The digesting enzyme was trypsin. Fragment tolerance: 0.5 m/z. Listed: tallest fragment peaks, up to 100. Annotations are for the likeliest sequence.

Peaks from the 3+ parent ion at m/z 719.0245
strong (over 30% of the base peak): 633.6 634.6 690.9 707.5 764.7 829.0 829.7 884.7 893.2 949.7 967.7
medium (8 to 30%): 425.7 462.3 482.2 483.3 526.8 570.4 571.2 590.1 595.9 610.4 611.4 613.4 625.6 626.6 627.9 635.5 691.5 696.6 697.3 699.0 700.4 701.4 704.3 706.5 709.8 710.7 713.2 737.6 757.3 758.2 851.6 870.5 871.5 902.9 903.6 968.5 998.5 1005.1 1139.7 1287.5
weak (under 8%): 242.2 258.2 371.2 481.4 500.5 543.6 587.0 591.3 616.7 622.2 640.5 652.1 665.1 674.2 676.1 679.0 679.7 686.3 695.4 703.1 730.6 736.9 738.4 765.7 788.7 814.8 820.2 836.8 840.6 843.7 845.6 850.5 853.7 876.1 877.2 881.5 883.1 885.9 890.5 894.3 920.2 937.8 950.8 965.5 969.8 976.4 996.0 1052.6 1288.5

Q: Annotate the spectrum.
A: b2 (258.2); b3 (371.2); y7^2 (425.7); y4 (462.3); b4-17 (482.2); y9^2 (526.8); y10^2 (570.4); y5 (590.1); y5 isotope (591.3); b10^2 or y15^3 (595.9); y16^3 (633.6); y11^2 (634.6); y12^2 (690.9); b12^2 (709.8); precursor-18^3 (713.2); y6 (737.6); y6 isotope (738.4); b6-18 (757.3); y13^2 (764.7); y14^2 (829.0); y7 (850.5); b7-18 (870.5); y15^2 (893.2); y16^2 (949.7); y8 (965.5); b16-18^2 (967.7); b8-18 (998.5); b17^2 or y17-18^2 (1005.1); y9 (1052.6); y10 (1139.7)

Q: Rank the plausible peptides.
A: QELQEFIQSSDIFKEEGK
Probability correct: 99%

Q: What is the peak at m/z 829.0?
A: The peak at m/z 829.0 comes from y14^2, that is, the last 14 residues (EFIQSSDIFKEEGK), charge 2+.

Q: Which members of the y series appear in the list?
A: y4, y5, y6, y7, y8, y9, y10, y11, y12, y13, y14, y15 and y16.

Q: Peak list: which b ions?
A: b2, b3 and b12.

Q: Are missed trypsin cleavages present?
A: 1 missed, following K14.